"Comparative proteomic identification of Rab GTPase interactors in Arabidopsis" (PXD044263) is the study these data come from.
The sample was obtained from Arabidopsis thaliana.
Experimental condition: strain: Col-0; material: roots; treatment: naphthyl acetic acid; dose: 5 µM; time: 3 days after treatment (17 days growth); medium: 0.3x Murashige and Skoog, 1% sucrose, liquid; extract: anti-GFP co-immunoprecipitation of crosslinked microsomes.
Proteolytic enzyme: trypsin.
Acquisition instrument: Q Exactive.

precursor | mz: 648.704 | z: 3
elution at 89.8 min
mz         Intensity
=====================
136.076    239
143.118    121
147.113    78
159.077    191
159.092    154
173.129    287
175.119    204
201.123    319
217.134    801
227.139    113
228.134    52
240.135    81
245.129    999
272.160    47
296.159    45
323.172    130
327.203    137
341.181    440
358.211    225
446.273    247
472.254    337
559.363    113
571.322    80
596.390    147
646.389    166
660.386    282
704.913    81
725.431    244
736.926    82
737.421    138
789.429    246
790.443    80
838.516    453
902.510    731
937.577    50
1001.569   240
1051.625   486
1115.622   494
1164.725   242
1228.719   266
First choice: TGISIPFINVLELRPM(ox)K
Certainty: 99%
Lower-ranked matches: none in contention
PTMs: oxidation on M16 | Molecular formula: C89H150N22O24S | Calculated mass: 1943.0914 Da | Explained intensity: 54% | Backbone bonds with an ion: 10 of 16
Assignments: y(1) (147.113), b(2) (159.077), b(3) (272.160), y(3)-CH4SO (327.203), b(4)-H2O (341.181), internal-IPF (358.211), internal-PFIN (472.254), internal-PFINV (571.322), y(5)-CH4SO (596.390), y(5) (660.386), y(6)-CH4SO (725.431), y(12)²⁺ (736.926), y(12)²⁺ iso1 (737.421), y(6) (789.429), y(7)-CH4SO (838.516), y(7) (902.510), y(8) (1001.569), y(9)-CH4SO (1051.625), y(9) (1115.622), y(10) (1228.719)